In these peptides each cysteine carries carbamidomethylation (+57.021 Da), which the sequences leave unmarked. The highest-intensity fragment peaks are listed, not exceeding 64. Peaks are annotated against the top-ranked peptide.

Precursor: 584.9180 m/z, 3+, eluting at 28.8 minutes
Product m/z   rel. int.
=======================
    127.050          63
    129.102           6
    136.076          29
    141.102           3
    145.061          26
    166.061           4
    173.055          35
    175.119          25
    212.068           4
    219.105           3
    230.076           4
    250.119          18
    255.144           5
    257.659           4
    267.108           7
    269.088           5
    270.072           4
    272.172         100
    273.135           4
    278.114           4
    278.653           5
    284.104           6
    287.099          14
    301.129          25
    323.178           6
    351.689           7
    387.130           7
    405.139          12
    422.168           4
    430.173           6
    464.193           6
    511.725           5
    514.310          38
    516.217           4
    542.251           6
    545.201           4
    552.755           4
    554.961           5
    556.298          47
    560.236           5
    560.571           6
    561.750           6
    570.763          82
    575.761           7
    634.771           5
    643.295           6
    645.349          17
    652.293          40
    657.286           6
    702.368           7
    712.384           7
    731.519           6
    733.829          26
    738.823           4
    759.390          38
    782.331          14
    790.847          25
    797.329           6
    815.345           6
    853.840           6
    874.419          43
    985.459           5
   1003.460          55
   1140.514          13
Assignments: 175.119 is y1 | 272.172 is y2 | 514.310 is y3 | 257.659 is y3++ | 645.349 is y4 | 323.178 is y4++ | 702.368 is y5 | 351.689 is y5++ | 759.390 is y6 | 874.419 is y7 | 1003.460 is y8 | 1140.514 is y9 | 570.763 is y9++ | 652.293 is y10++ | 733.829 is y11++ | 790.847 is y12++ | 173.055 is b2 | 287.099 is b3 | 255.144 is y2-NH3 | 985.459 is y8-H2O | 643.295 is y10-H2O++ | 782.331 is y12-NH3++ | 269.088 is b3-H2O | 270.072 is b3-NH3 | 145.061 is a2 | 230.076 is DN internal | 250.119 is NY-CO internal | 267.108 is HE internal | 273.135 is YH-CO internal | 278.114 is NY internal | 301.129 is YH internal | 430.173 is YHE internal | 464.193 is YYH internal | 545.201 is YHED internal | 136.076 is Imm-Y
Candidate sequences:
1. GDNYYHEDGGMK(gg)PR: 99%
PTMs: a diglycine remnant of ubiquitin on K12
Formula: C73H105N23O26S
Precursor mass error: -0.0 ppm
Share of listed intensity explained: 74%
Bonds covered: 12 of 13
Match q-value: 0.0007
Protein match: Coiled-coil domain-containing protein 50 (Ccdc50, Q810U5)
Residues: 141-154
Measured neutral mass: 1751.732 Da
Residues whose order the peaks leave open: G1-D2

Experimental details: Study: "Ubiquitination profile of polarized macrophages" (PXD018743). The sample was sourced from Mus musculus. Protease for the digest: trypsin. Tandem mass spectra were obtained on Q Exactive by means of HCD fragmentation.